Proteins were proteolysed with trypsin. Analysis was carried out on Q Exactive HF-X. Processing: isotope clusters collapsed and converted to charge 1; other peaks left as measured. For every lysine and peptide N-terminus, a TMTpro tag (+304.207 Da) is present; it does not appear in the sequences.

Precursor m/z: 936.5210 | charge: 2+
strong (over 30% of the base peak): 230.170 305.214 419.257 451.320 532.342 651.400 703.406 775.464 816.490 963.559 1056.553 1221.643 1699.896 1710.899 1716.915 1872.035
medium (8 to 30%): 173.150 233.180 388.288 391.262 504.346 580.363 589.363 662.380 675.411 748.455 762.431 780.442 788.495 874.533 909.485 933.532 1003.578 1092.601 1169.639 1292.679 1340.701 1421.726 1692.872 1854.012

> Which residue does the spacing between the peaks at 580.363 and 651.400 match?
The spacing of 71.037 matches alanine (A), whose residue mass is 71.037.

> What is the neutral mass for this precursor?
M = (m/z − 1.00728) × 2 = 1871.027 Da.

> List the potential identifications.
1. NIGNLFEEAEK	confident, 99%

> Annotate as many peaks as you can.
- y1, 451.320
- y2, 580.363
- y3, 651.400
- y4, 780.442
- y5, 909.485
- y6, 1056.553
- y7, 1169.639
- y9, 1340.701
- b1, 419.257
- b2, 532.342
- b3, 589.363
- b4, 703.406
- b5, 816.490
- b6, 963.559
- b7, 1092.601
- b8, 1221.643
- b9, 1292.679
- b10, 1421.726
- y4-H2O, 762.431
- a1, 391.262
- a2, 504.346
- a4, 675.411
- a5, 788.495
- p, 1872.035
- intact tag, 305.214

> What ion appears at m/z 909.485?
Ion y5 is the peak at m/z 909.485: the last 5 residues (EEAEK), charge 1+.

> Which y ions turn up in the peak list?
y1, y2, y3, y4, y5, y6, y7 and y9.

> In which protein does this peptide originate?
Laminin subunit beta-1 (LAMB1, P07942), residues 1245 to 1255.